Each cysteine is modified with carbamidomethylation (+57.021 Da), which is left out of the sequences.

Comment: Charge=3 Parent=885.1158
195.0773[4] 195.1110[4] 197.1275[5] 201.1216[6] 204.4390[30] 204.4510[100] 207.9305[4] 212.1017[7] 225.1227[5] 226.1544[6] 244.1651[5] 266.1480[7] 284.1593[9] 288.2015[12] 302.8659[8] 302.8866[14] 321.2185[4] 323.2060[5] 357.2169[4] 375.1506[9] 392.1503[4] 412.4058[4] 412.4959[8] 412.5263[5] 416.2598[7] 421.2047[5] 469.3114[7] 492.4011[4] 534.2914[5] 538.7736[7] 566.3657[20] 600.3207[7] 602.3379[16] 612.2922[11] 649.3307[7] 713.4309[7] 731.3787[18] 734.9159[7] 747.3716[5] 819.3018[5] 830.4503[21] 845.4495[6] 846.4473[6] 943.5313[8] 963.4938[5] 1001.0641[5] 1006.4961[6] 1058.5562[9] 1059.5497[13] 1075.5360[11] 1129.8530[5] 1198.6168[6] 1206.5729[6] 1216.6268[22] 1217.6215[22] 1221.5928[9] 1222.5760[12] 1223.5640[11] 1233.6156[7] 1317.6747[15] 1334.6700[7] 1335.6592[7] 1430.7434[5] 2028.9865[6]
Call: (+43.01)-LQVEHPVTEM(+15.99)ITGTDLVEWQLR [40%]
Measured neutral mass: 2652.326 Da
Peak labels:
288.2015 → y2
375.1506 → int TGTD
416.2598 → y3
538.7736 → b9++
602.3379 → y4
612.2922 → b10++
731.3787 → y5
747.3716 → b6
830.4503 → y6
846.4473 → b7
943.5313 → y7
1058.5562 → y8
1198.6168 → y10-H2O
1216.6268 → y10
1217.6215 → y10 M+1
1223.5640 → b10
1317.6747 → y11
1430.7434 → y12

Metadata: This one is from Mus musculus. Sample details: treatment: anti-MCCA antibody pull-down. Protease: trypsin. Which instrument and fragmentation? Q Exactive and HCD.